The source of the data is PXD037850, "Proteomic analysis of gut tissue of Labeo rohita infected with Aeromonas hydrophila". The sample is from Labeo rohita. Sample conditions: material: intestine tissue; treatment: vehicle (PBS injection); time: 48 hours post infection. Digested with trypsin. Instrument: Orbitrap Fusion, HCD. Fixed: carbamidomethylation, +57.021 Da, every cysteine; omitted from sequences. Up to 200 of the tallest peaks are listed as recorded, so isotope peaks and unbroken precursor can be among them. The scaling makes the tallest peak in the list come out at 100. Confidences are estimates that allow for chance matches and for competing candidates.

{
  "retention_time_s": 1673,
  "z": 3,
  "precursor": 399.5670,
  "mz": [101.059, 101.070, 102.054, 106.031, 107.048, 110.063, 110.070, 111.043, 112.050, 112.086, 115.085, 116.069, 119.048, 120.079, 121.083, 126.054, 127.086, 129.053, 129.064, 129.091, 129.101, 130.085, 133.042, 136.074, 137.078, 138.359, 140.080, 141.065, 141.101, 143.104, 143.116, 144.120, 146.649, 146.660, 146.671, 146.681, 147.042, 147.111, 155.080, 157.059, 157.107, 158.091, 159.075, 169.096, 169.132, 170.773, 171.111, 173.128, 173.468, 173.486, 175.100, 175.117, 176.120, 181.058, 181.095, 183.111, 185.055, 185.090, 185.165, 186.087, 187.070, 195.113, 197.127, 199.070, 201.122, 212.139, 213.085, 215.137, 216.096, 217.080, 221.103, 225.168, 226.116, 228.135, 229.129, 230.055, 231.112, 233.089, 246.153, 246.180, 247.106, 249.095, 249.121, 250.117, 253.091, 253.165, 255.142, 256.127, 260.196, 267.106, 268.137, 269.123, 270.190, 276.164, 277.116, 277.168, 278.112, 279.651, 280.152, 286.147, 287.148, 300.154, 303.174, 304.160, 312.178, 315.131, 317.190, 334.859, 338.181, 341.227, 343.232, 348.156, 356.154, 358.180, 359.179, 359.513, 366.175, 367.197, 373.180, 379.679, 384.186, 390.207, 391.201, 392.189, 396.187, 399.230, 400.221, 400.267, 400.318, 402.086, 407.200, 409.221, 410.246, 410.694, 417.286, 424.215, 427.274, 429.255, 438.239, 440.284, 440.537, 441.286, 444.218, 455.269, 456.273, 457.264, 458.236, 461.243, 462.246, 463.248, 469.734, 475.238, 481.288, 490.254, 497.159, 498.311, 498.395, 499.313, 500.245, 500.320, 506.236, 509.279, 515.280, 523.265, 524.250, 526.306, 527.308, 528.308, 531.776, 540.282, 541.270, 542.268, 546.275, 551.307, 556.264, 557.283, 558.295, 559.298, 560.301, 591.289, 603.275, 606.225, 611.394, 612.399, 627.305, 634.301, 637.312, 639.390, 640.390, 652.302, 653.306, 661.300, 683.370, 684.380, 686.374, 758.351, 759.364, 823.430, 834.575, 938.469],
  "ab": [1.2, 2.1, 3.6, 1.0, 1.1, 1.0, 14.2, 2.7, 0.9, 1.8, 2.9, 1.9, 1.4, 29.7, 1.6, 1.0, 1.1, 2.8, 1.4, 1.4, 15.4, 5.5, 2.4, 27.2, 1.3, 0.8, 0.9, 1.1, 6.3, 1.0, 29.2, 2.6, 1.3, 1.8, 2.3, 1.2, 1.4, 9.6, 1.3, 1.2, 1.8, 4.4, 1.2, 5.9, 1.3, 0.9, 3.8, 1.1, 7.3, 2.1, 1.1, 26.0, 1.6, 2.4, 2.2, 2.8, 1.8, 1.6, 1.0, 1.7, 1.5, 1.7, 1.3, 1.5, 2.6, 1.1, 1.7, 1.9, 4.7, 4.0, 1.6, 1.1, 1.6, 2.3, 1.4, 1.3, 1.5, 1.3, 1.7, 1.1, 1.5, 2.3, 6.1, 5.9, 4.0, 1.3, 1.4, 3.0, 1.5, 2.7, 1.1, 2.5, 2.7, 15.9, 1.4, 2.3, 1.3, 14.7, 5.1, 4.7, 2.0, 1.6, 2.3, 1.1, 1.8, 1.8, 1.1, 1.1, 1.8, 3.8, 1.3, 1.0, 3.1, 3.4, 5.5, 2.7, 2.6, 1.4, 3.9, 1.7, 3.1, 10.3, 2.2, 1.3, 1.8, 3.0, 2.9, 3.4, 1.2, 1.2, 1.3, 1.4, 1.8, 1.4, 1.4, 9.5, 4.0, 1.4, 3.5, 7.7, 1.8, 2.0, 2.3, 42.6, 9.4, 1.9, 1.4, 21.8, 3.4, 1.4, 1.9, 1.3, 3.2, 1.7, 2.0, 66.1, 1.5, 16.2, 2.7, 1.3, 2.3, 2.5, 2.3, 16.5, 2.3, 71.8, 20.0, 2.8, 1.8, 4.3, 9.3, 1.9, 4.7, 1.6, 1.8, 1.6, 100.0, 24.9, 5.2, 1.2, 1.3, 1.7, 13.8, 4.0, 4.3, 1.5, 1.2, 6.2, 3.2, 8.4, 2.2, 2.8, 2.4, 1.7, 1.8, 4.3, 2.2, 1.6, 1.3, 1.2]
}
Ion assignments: 175.117 = y1 | 303.174 = y2 | 390.207 = y3 | 461.243 = y4 | 558.295 = y5 | 279.651 = y5 2+ | 270.190 = b2 | 341.227 = b3 | 455.269 = b4 | 228.135 = b4 2+ | 526.306 = b5 | 639.390 = b6 | 157.107 = y1-H2O | 158.091 = y1-NH3 | 286.147 = y2-NH3 | 373.180 = y3-NH3 | 444.218 = y4-NH3 | 540.282 = y5-H2O | 541.270 = y5-NH3 | 253.165 = b2-NH3 | 127.086 = b2-NH3 2+ | 438.239 = b4-NH3 | 509.279 = b5-NH3 | 255.142 = b5-NH3 2+ | 427.274 = a4 | 498.311 = a5 | 611.394 = a6 | 141.065 = int. AS-H2O | 141.101 = int. PA-CO | 159.075 = int. AS | 169.096 = int. PA | 186.087 = int. AN | 216.096 = int. SQ | 256.127 = int. PAS | 384.186 = int. PASQ | 101.070 = imm(Q) | 112.086 = imm(R-NH3) | 176.120 = y1 isotope | 280.152 = y5 2+ isotope | 287.148 = y2-NH3 isotope | 456.273 = b4 isotope | 462.246 = y4 isotope | 463.248 = y4 2nd isotope | 499.313 = a5 isotope | 500.320 = a5 2nd isotope | 527.308 = b5 isotope | 528.308 = b5 2nd isotope | 542.268 = y5-NH3 isotope | 559.298 = y5 isotope | 560.301 = y5 2nd isotope | 612.399 = a6 isotope | 640.390 = b6 isotope
Rank 1: RLANALPASQR - 99%
Chemical formula: C50H89N19O15
Error: +0.5 ppm
Intensity explained: 55%
Bonds covered: 9 of 10
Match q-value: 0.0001
Observed mass: 1195.679 Da
Stretches of unproven order: R1-L2